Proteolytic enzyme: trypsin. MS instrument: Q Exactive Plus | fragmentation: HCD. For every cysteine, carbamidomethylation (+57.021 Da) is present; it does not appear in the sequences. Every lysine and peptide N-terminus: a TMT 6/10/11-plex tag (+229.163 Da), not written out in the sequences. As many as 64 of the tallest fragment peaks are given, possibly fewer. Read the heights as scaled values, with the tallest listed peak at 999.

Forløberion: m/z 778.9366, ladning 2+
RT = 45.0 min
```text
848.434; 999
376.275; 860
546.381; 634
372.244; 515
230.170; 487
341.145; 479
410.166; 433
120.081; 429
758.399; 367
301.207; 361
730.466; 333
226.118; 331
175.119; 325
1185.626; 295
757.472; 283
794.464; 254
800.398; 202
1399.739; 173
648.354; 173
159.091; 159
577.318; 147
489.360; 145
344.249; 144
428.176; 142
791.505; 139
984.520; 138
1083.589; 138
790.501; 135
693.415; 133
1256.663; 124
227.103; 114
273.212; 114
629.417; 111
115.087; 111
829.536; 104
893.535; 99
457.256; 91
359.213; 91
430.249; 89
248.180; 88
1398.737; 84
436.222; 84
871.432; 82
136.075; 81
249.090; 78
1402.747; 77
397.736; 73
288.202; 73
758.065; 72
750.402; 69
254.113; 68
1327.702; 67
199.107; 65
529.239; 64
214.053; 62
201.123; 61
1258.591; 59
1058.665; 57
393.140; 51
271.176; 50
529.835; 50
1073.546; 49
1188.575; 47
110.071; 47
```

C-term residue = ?
Residue: arginine (R).

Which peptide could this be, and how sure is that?
AAPSEDALVWIR, 99%

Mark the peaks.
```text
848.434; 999 n/a
376.275; 860 n/a
546.381; 634 n/a
372.244; 515 b2
230.170; 487 whole tag
341.145; 479 n/a
410.166; 433 n/a
120.081; 429 n/a
758.399; 367 n/a
301.207; 361 b1
730.466; 333 n/a
226.118; 331 n/a
175.119; 325 y1
1185.626; 295 y10
757.472; 283 y6
794.464; 254 n/a
800.398; 202 b6
1399.739; 173 n/a
648.354; 173 n/a
159.091; 159 imm. W
577.318; 147 n/a
489.360; 145 n/a
344.249; 144 a2
428.176; 142 n/a
791.505; 139 n/a
984.520; 138 b8
1083.589; 138 b9
790.501; 135 n/a
693.415; 133 n/a
1256.663; 124 y11
227.103; 114 n/a
273.212; 114 a1
629.417; 111 n/a
115.087; 111 n/a
829.536; 104 n/a
893.535; 99 n/a
457.256; 91 y3-NH3
359.213; 91 n/a
430.249; 89 n/a
248.180; 88 n/a
1398.737; 84 n/a
436.222; 84 n/a
871.432; 82 b7
136.075; 81 n/a
249.090; 78 n/a
1402.747; 77 n/a
397.736; 73 n/a
288.202; 73 y2
758.065; 72 n/a
750.402; 69 n/a
254.113; 68 n/a
1327.702; 67 n/a
199.107; 65 n/a
529.239; 64 n/a
214.053; 62 n/a
201.123; 61 n/a
1258.591; 59 n/a
1058.665; 57 n/a
393.140; 51 n/a
271.176; 50 y2-NH3
529.835; 50 n/a
1073.546; 49 n/a
1188.575; 47 n/a
110.071; 47 n/a
```

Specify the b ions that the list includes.
b1, b2, b6, b7, b8 and b9.

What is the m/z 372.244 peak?
The ion b2 gives the peak at m/z 372.244; it corresponds to the first 2 residues (AA), charge 1+.